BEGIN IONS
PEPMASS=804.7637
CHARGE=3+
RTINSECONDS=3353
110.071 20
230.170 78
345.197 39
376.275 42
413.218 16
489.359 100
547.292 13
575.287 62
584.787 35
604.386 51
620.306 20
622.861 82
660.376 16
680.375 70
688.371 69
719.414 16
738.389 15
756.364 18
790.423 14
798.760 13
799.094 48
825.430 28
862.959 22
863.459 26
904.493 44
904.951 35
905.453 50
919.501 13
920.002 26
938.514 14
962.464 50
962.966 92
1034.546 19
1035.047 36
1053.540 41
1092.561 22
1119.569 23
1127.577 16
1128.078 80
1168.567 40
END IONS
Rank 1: (+229.16)-DTQ(+0.98)LHLDDALRGQDDLK(+229.16)
Confidence: 98%
Modifications: a TMT 6/10/11-plex tag on the N-terminus, deamidation on Q3 and a TMT 6/10/11-plex tag on K17 | Chemical formula: C97[13C]8H172N26[15N]2O36 | Calculated mass: 2411.2698 Da | Error: -0.2 ppm | Bond coverage: 13 of 16 | From protein: Myosin-4 (Myh4, Q5SX39) | Residues: 1656-1672 | Protein's organism: Mus musculus | Observed mass: 2411.269 Da
Assigned peaks: 110.071 imm H, 230.170 intact tag, 345.197 b1, 376.275 y1, 413.218 b5²⁺, 489.359 y2, 547.292 a3, 575.287 b3, 584.787 b8²⁺, 604.386 y3, 620.306 b9²⁺, 622.861 y9²⁺, 660.376 a4, 680.375 y10²⁺, 688.371 b4, 719.414 y4, 798.760 parent-H2O³⁺, 799.094 parent-NH3³⁺, 825.430 b5, 862.959 y13²⁺, 863.459 y13²⁺ iso1, 904.493 y6, 904.951 b14²⁺, 905.453 b14²⁺ iso1, 919.501 y14²⁺, 920.002 y14²⁺ iso1, 938.514 b6, 962.464 b15²⁺, 962.966 b15²⁺ iso1, 1034.546 y16²⁺, 1035.047 y16²⁺ iso1, 1053.540 b7, 1168.567 b8

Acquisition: organism=Mus musculus. Sample details: strain: C57BL/6J; material: quadriceps muscle; extract: TiO2 phosphopeptide enrichment (acetyl-lysine flow-through); sex: female; mixed groups: young, aged, aged + Corylin, pooled reference. Protein cleavage by trypsin. Data were collected on Orbitrap Fusion Lumos.